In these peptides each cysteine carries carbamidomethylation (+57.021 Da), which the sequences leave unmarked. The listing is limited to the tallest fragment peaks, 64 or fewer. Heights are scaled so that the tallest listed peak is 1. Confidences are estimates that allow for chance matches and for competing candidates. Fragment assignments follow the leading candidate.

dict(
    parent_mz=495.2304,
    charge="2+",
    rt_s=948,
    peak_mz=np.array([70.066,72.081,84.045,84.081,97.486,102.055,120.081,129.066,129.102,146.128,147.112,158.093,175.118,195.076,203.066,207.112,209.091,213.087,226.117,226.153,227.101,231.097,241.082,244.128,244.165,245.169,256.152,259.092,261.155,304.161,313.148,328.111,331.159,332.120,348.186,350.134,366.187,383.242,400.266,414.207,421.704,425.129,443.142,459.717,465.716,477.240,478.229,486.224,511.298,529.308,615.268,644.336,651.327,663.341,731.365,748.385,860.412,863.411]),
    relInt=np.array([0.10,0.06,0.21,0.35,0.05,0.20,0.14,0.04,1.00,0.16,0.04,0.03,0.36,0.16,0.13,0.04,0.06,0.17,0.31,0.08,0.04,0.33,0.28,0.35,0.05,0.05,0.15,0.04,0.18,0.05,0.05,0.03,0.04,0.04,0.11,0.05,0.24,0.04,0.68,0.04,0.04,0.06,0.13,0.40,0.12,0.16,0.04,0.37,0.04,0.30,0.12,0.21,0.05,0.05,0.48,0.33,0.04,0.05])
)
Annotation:
y1 +R: 175.118
y3 +PK: 400.266
y4 +E: 529.308
y5 +D: 644.336
y6 +S: 731.365
y6(2+): 366.187
y7 +E: 860.412
b2 +EE: 259.092
y1-17: 158.093
y3-17: 383.242
y4-18: 511.298
y4-18(2+): 256.152
y7-18(2+): 421.704
b2-18: 241.082
b3-18: 328.111
b4-18: 443.142
a1: 102.055
a2: 231.097
precursor-18(2+): 486.224
internal SD: 203.066
internal EP-18: 209.091
internal PK: 226.153
internal EP: 227.101
immonium P: 70.066
immonium E-18: 84.045
immonium K-17: 84.081
Ranking:
1. EESDEPKR, probability 99%
Mods: none | Molecular formula: C39H64N12O18 | Calculated monoisotopic mass: 988.4462 Da | Mass error: +0.1 ppm | Share of listed intensity explained: 52% | Cleavages seen: 6 of 7 | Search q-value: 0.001 | From protein: Guanine nucleotide-binding protein-like 3 (Gnl3, Q8CI11) | Location: 107-114 | Species: Mus musculus | Neutral mass: 988.446 Da | Order not shown by the fragments: P6-K7

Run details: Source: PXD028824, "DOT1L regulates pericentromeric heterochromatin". The specimen is from Mus musculus. Sample details: material: embryonic stem cells. The protease here was trypsin. Tandem mass spectra were obtained on Q Exactive Plus.